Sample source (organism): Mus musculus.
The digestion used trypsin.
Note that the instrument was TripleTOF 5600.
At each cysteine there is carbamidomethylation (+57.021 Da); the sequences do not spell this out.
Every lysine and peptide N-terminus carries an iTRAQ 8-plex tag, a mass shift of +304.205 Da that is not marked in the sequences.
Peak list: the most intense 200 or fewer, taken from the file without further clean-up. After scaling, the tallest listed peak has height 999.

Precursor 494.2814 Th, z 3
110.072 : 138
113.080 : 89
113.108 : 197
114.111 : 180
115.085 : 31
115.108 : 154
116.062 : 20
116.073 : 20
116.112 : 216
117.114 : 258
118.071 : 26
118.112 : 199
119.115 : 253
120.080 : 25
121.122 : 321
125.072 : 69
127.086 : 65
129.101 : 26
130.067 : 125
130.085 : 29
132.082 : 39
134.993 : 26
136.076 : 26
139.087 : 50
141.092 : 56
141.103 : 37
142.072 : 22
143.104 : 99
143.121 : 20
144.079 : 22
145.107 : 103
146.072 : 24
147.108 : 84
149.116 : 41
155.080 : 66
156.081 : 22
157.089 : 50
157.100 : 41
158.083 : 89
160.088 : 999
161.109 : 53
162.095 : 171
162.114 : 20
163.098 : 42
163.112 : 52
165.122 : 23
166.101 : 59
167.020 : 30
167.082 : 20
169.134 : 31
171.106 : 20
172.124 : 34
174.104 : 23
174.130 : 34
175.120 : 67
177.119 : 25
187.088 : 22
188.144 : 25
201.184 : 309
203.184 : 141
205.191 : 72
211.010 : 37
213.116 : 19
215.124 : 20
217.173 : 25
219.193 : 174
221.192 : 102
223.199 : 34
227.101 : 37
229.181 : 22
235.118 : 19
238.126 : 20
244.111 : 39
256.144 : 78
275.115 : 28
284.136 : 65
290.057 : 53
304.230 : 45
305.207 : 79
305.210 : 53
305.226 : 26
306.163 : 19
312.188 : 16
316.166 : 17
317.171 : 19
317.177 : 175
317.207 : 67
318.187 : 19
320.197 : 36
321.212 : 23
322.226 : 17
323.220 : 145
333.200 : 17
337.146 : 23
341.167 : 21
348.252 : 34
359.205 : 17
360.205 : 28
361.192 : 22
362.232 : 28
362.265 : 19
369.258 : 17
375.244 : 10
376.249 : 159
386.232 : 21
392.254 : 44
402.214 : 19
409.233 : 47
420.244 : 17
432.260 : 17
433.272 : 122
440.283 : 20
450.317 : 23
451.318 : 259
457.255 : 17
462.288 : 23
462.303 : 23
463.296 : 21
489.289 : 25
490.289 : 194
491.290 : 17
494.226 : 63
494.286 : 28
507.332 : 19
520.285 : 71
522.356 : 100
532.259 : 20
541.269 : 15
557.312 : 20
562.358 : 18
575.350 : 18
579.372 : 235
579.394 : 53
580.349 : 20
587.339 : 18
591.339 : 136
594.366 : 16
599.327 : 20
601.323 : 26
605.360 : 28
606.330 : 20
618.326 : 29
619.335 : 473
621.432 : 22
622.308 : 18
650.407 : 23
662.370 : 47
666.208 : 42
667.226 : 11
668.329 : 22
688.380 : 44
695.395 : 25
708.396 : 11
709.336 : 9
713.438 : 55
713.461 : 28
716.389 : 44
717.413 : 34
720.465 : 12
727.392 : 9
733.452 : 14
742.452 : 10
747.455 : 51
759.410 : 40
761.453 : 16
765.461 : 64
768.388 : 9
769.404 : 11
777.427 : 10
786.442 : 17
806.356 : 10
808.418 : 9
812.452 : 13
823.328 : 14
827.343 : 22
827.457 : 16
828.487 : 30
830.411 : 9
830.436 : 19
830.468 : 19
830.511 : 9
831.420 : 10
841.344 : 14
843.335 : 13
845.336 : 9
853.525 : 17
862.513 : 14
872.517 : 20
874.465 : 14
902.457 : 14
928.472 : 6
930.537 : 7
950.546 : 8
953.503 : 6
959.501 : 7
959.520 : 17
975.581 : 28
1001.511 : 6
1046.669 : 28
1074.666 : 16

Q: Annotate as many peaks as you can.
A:
451.318: y1 +K
522.356: y2 +A
579.372: y3 +G
765.461: y4 +W
862.513: y5 +P
376.249: b1 +A
433.272: b2 +G
490.289: b3 +G
619.335: b4 +E
716.389: b5 +P
902.457: b6 +W
959.501: b7 +G
562.358: y3-NH3
601.323: b4-H2O
348.252: a1
462.303: a3
591.339: a4
494.286: p+++
305.210: cleaved tag
113.108: reporter
114.111: reporter
115.108: reporter
116.112: reporter
117.114: reporter
118.112: reporter
119.115: reporter
121.122: reporter
491.290: b3 13C

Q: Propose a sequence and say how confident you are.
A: {"AGGEPWGAK": 0.99}

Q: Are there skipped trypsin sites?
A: Zero missed sites.